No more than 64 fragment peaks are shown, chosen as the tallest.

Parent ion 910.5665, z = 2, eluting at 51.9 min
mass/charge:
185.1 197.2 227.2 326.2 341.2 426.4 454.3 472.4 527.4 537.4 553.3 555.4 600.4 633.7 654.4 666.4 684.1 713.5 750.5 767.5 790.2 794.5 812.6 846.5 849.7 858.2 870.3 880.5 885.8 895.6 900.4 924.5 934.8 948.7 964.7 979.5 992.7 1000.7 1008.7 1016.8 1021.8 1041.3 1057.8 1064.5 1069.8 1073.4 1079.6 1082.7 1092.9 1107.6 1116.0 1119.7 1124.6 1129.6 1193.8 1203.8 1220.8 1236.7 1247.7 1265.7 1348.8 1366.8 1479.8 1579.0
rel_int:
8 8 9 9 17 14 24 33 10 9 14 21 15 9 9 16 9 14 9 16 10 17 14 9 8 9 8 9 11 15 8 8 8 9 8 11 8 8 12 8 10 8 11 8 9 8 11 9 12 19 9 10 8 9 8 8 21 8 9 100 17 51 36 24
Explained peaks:
mz,ion
472.4,y4
600.4,y5 +K
713.5,y6 +L
812.6,y7 +V
1265.7,y11
633.7,y11++
1366.8,y12 +T
684.1,y12++
1479.8,y13 +I
1579.0,y14 +V
790.2,y14++
846.5,y15++ +I
341.2,b3 +KIV
454.3,b4 +I
555.4,b5 +T
895.6,b8 +PEN
1008.7,b9 +I
1107.6,b10 +V
1220.8,b11 +L
794.5,y7-H2O
1247.7,y11-H2O
537.4,b5-H2O
1203.8,b11-NH3
426.4,a4
527.4,a5
1348.8,b12 or y12-H2O
ID: KIVITPENIVLKPEVK
Est. probability: 99%
Mods: none; Elemental formula: C85H150N20O23; Calculated mass: 1819.1183 Da; Bond coverage: 10 of 15; Precursor neutral mass: 1819.118 Da; Order not shown by the fragments: P6-N8, P13-K16

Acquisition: The origin of the sample is Pogona vitticeps. The protease used was trypsin. Data were collected on Orbitrap Fusion Lumos. Fragments were measured at unit resolution, so match them within 0.5 m/z.